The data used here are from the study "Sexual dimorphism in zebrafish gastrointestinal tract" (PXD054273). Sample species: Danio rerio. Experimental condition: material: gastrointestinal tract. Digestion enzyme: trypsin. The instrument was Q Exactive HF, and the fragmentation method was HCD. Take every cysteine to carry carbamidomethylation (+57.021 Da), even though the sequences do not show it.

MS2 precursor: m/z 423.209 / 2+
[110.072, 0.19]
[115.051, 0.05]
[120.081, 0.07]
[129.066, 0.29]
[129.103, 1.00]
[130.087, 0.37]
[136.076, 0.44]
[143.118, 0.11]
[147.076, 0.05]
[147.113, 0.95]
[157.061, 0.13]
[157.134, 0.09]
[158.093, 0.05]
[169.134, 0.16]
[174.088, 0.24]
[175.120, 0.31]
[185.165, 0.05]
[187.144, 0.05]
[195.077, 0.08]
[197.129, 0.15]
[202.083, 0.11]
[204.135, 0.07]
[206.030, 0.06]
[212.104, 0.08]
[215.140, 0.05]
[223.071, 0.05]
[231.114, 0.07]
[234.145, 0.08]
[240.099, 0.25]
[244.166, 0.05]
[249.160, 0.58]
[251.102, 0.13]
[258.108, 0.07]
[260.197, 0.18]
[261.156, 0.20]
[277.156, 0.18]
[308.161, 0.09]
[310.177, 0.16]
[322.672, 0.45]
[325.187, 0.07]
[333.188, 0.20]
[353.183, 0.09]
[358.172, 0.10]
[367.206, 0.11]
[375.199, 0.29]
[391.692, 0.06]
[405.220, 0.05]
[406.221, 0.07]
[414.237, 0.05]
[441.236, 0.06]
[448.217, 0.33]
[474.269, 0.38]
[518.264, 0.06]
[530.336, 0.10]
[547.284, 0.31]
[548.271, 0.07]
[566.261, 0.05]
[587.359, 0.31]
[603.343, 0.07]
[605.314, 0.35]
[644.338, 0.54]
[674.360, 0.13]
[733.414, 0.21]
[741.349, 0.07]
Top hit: NSPVDTGR
ID confidence: 0.99
Modified residues: none; Elemental formula: C33H56N12O14; Share of listed intensity explained: 21%; Cleavages seen: 5 of 7; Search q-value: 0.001; Protein match: Fatty acid hydroxylase domain-containing 2 (faxdc2, Q803P4); Protein positions: 109-116; Precursor neutral mass: 844.403 Da
Labelled peaks:
158.093: y1-NH3
174.088: a2
175.120: y1
202.083: b2
322.672: y6²⁺
333.188: y3
448.217: y4
547.284: y5
644.338: y6